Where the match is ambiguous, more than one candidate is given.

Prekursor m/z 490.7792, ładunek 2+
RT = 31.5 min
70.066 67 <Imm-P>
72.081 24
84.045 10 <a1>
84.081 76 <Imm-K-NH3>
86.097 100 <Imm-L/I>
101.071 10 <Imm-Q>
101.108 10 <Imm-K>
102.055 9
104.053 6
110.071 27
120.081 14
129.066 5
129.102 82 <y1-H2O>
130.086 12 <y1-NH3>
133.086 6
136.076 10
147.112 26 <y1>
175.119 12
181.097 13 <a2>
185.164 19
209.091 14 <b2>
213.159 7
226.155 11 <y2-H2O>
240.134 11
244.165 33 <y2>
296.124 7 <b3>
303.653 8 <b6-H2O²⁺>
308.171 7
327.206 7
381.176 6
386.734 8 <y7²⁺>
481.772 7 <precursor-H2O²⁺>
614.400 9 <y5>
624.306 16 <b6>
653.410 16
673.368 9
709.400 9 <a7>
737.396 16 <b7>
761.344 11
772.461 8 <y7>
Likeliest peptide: [Gln->pyro-Glu]-QPSATRLPK (secure)
Monoisotopic mass: 979.5451 Da; Intensity explained: 73%; Bonds covered: 6 of 8; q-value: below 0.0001; Precursor neutral mass: 979.544 Da

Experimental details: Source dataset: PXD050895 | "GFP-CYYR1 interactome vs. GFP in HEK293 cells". Sample origin: Homo sapiens. Sample conditions: strain: HEK293; material: cell lysate; extract: GFP-Trap affinity pull-down. Proteolysis was carried out with trypsin. The measurements used Q Exactive HF-X as the mass spectrometer and HCD for fragmentation.